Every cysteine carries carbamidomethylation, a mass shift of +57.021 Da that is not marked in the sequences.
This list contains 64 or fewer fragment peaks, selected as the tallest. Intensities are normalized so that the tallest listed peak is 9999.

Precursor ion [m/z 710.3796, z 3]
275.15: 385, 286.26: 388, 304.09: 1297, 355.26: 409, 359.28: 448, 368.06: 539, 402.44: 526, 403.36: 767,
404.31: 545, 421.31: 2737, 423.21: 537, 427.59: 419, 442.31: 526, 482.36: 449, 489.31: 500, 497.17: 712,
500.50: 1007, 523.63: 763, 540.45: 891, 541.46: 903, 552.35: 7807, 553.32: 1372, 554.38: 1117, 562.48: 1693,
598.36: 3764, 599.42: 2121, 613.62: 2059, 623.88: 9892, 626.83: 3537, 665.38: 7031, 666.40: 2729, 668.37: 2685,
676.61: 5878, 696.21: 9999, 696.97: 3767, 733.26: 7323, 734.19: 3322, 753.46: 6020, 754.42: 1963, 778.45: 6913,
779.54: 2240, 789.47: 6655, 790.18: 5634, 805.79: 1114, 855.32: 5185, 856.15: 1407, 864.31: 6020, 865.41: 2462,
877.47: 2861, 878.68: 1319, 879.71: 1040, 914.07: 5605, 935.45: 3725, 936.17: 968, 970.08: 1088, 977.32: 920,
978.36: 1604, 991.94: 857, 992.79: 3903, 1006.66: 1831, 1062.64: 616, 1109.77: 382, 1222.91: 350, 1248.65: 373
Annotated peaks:
- 286.26: b2-H2O
- 304.09: b2
- 403.36: b3
- 421.31: y3
- 540.45: b4
- 552.35: y4
- 553.32: y4 iso1
- 562.48: b9(2+)
- 623.88: b15(3+)
- 626.83: b10(2+)
- 665.38: y5
- 666.40: y5 iso1
- 676.61: b11(2+)
- 733.26: b12(2+)
- 753.46: b6
- 754.42: b6 iso1
- 778.45: y6
- 779.54: y6 iso1
- 789.47: b13(2+)
- 855.32: b14(2+)
- 864.31: y14(2+)
- 877.47: y7
- 935.45: b15(2+)
- 970.08: y16(2+)
- 991.94: b16(2+)
- 1006.66: y8
- 1248.65: y10
Top hit: (+43.01)-FLVHNVKELEVLLMCNK - strong
Modified residues: carbamylation on the N-terminus
Formula: C95H157N25O26S2
Intensity explained: 60%
Bonds covered: 14 of 16
Neutral mass: 2128.117 Da

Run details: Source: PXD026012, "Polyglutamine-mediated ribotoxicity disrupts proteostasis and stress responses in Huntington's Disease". The study covers Homo sapiens and Mus musculus. Sample details: method: CID, ion trap MS/MS peak list (MaxQuant). The protease here was trypsin. Fragments were measured at unit resolution, so match them within 0.5 m/z.